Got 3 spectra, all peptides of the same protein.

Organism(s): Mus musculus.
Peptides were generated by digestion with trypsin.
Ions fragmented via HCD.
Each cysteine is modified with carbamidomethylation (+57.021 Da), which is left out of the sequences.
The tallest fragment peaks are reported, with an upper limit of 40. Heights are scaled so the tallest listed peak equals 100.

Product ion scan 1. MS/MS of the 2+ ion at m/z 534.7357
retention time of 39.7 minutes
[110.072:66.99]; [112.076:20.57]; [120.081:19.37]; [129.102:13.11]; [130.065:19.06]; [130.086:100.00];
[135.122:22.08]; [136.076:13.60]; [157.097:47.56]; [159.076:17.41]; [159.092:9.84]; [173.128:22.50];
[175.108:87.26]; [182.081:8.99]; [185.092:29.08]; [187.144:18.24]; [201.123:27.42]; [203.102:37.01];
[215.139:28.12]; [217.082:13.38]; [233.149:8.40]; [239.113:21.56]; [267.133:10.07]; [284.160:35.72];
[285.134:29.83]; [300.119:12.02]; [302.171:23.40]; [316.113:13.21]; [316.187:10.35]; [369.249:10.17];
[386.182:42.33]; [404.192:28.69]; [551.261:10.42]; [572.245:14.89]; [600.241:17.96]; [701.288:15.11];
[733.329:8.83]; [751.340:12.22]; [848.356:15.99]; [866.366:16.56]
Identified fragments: 175.11 -> a2; 110.07 -> Imm-H; 386.18 -> y3-H2O; 203.10 -> b2; 285.13 -> internal-FH; 185.09 -> b2-H2O; 404.19 -> y3; 239.11 -> internal-HT; 120.08 -> Imm-F; 866.37 -> y7; 848.36 -> y7-H2O; 217.08 -> internal-TD; 316.11 -> internal-DAE; 751.34 -> y6; 300.12 -> b3-H2O; 551.26 -> y4; 267.13 -> y2; 733.33 -> y6-H2O
Putative peptide: TTDAEFHTF
Chance of being right: 99%

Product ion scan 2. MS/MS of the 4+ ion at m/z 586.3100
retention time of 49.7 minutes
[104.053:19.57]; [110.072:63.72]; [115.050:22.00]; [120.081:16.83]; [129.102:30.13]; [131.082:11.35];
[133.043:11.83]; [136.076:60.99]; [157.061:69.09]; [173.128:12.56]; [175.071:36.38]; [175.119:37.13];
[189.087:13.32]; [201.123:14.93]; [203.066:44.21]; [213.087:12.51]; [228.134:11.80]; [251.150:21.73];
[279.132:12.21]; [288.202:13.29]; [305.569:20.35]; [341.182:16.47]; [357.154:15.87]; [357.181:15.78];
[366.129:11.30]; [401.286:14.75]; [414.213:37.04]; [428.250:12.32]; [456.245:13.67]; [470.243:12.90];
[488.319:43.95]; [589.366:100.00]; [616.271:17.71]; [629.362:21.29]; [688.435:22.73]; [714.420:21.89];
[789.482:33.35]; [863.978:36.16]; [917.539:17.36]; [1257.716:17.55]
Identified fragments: 589.37 -> y5; 110.07 -> Imm-H; 136.08 -> Imm-Y; 203.07 -> b2; 488.32 -> y4; 175.12 -> y1; 414.21 -> internal-YIH; 175.07 -> a2; 863.98 -> y15++; 789.48 -> y7; 688.44 -> y6; 251.15 -> internal-IH; 629.36 -> y11++; 616.27 -> b5; 1257.72 -> y11; 917.54 -> y8; 341.18 -> internal-PDK; 201.12 -> internal-TV; 401.29 -> y3; 189.09 -> internal-TS; 288.20 -> y2; 470.24 -> internal-PVCL; 173.13 -> internal-TV-CO; 213.09 -> internal-PD; 133.04 -> Imm-C(cam); 366.13 -> b3
Putative peptide: SDYIHPVCLPDKQTVTSLLR
Chance of being right: 99%

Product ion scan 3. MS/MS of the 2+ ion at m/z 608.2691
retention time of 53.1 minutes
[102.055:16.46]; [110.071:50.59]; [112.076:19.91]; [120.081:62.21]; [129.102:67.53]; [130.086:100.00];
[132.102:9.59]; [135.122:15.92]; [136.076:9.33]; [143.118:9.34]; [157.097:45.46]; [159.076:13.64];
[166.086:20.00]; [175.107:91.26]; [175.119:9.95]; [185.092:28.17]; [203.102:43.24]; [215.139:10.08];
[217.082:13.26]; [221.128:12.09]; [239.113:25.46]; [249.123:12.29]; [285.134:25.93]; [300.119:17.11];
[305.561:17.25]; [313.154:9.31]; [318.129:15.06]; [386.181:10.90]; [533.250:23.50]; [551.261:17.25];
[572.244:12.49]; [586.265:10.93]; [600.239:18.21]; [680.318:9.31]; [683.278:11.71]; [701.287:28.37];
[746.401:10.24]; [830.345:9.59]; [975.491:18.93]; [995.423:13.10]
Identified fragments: 175.11 -> a2; 120.08 -> Imm-F; 110.07 -> Imm-H; 203.10 -> b2; 185.09 -> b2-H2O; 285.13 -> internal-FH; 239.11 -> internal-HT; 533.25 -> y4-H2O; 166.09 -> y1; 551.26 -> y4; 300.12 -> b3-H2O; 102.06 -> Imm-E; 318.13 -> b3; 217.08 -> internal-TD; 995.42 -> y8-H2O; 249.12 -> internal-TF; 221.13 -> internal-TF-CO; 386.18 -> internal-FHT; 313.15 -> y2; 680.32 -> y5-H2O
Putative peptide: TTDAEFHTFF
Chance of being right: 99%

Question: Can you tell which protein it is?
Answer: Prothrombin (F2, P19221).

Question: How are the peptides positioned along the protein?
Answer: TTDAEFHTF (312-320), TTDAEFHTFF (312-321), SDYIHPVCLPDKQTVTSLLR (472-491).

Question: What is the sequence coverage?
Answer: 30 of 618 residues covered (5%).